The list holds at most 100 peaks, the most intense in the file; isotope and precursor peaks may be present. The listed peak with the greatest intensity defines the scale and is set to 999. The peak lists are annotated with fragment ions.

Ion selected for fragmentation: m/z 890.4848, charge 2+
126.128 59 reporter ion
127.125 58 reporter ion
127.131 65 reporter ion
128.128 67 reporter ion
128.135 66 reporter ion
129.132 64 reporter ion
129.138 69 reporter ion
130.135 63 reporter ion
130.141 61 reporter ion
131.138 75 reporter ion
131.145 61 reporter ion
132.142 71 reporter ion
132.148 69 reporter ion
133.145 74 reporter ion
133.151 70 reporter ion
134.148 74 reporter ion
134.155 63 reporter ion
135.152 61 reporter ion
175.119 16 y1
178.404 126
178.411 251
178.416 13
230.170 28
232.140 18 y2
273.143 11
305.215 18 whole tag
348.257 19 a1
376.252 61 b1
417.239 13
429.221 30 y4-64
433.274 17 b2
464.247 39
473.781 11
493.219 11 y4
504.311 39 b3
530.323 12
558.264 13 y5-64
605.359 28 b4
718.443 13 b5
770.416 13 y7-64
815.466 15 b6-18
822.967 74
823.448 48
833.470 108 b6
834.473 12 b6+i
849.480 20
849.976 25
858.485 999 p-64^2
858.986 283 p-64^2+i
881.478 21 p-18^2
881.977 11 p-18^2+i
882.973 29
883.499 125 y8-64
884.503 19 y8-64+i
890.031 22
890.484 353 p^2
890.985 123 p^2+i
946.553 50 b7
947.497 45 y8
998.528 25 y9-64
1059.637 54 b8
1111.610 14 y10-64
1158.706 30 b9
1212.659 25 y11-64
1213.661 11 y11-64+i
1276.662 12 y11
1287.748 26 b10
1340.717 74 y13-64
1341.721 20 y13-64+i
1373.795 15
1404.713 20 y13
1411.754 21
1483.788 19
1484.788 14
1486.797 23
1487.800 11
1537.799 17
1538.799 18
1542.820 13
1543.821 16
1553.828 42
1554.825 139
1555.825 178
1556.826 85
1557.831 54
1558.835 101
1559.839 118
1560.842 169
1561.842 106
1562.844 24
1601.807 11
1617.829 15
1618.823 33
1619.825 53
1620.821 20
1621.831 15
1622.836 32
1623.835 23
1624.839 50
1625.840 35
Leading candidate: [+304.2071]-AGATLDLLVENM[+15.9949]GR
Estimated probability: 99%
Lower-ranked matches: none close
Modified residues: a TMTpro tag on the N-terminus and oxidation on M12 | Chemical formula: C69[13C]7H131N19[15N]2O25S | Calculated monoisotopic mass: 1778.9521 Da | Explained intensity: 64% | Protein match: Beta-galactosidase (GLB1, P16278) | Order not fixed by the main ion series: N11-M12

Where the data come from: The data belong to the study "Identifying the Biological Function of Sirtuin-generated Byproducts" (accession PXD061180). Sample from Homo sapiens. Conditions of this sample: strain: HCT116; material: cell lysate; extract: soluble fraction after 48-58 °C heat gradient; multiplexed treatments: water control, O-acetyl-ADP-ribose, ADP-ribose, nicotinamide, NAD, AMP (1 mM each). Proteolytic enzyme: trypsin. Instrument = Orbitrap Fusion Lumos; fragmentation = HCD.